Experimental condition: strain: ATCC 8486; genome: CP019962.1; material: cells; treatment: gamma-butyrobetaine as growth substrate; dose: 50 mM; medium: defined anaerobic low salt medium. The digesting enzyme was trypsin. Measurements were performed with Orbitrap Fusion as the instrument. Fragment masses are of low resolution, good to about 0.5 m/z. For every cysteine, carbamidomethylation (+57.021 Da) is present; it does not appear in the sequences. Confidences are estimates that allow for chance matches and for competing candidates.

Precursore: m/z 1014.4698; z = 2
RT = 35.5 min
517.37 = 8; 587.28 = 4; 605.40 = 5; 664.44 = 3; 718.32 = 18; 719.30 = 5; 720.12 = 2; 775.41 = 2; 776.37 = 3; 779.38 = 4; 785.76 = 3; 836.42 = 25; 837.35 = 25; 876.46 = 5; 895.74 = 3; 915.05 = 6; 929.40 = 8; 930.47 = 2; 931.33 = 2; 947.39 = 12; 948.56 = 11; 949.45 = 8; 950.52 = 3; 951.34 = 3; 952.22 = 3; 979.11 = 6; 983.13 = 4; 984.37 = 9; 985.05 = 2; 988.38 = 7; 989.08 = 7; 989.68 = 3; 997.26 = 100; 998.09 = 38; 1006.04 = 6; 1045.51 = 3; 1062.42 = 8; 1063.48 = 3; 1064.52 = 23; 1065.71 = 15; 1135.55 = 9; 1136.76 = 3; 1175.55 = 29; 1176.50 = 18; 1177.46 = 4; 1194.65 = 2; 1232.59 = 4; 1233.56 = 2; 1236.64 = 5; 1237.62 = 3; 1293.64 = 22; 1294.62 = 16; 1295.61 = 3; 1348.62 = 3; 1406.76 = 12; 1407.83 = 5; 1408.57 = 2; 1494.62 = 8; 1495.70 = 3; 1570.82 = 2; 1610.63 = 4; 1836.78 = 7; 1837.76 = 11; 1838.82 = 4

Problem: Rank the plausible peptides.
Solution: {"QADGSYLGTADIGDFDNIR": 0.99}

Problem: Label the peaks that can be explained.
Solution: 517.37 y(4) | 664.44 y(5) +F | 779.38 y(6) +D | 836.42 y(7) +G | 1064.52 y(9) +DI | 1135.55 y(10) +A | 1236.64 y(11) +T | 1293.64 y(12) +G | 1406.76 y(13) +L | 915.05 y(17)^2 | 718.32 b(7)-17 | 775.41 b(8)-17 | 876.46 b(9)-17 | 947.39 b(10)-17 | 1062.42 b(11)-17 | 1175.55 b(12)-17 | 1232.59 b(13)-17 | 1494.62 b(15)-17 | 1836.78 b(18)-17 | 719.30 b(7)-17 isotope | 1063.48 b(11)-17 isotope | 1065.71 y(9) isotope | 1176.50 b(12)-17 isotope | 1233.56 b(13)-17 isotope | 1237.62 y(11) isotope | 1294.62 y(12) isotope | 1407.83 y(13) isotope | 1495.70 b(15)-17 isotope